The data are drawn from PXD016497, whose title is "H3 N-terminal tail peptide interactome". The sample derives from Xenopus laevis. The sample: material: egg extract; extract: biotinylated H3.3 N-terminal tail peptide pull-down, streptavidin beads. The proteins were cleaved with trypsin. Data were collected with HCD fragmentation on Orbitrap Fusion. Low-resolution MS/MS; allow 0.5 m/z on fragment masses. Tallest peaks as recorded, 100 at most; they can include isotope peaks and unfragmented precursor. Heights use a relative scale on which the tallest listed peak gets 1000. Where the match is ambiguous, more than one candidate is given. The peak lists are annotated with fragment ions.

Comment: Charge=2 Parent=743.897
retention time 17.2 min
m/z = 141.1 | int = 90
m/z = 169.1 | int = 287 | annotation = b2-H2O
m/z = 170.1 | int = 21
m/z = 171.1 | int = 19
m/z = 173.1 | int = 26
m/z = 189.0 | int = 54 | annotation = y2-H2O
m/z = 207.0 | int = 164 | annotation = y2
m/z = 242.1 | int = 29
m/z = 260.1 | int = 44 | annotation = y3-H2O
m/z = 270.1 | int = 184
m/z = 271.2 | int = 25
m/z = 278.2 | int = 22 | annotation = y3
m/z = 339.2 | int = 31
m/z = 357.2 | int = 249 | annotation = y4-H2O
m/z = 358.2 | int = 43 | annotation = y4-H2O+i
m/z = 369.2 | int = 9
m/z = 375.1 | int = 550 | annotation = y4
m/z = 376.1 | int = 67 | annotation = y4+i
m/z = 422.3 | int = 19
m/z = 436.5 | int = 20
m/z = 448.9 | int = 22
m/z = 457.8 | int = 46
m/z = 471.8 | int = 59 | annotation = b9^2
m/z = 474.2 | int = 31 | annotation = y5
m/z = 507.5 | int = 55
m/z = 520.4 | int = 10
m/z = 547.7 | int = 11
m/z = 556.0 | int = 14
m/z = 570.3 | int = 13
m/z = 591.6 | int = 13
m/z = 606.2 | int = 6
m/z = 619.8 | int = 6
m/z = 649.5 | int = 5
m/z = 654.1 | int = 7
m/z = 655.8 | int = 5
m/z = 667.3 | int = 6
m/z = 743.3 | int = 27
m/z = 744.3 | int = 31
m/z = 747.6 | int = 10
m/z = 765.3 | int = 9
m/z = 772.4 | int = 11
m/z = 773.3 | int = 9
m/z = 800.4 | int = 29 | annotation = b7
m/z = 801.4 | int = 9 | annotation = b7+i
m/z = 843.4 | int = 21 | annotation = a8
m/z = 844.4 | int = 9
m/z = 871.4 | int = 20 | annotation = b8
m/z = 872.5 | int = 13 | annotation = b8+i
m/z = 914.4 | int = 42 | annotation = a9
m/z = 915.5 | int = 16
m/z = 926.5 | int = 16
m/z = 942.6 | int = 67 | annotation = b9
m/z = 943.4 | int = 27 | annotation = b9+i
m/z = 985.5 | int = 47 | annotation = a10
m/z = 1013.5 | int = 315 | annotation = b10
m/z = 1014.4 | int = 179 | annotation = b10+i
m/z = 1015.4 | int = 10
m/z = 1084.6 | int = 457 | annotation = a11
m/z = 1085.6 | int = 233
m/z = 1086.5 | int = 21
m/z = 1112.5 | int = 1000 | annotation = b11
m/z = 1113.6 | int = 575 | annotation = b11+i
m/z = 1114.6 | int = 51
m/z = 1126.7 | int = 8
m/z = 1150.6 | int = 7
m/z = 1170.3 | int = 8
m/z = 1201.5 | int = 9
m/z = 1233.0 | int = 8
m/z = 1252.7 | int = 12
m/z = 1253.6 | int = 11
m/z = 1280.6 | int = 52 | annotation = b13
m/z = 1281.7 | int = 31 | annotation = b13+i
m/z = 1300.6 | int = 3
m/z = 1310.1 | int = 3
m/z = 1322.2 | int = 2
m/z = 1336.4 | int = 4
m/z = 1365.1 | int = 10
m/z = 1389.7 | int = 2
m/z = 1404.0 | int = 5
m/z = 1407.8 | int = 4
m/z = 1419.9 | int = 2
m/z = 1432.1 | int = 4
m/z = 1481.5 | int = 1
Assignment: VSVQRTEAAAVPATS
Est. probability: 99%
PTMs: none
Matched intensity: 78%
Backbone bonds with an ion: 7 of 14
Residues whose order the peaks leave open: V1-E7, T14-S15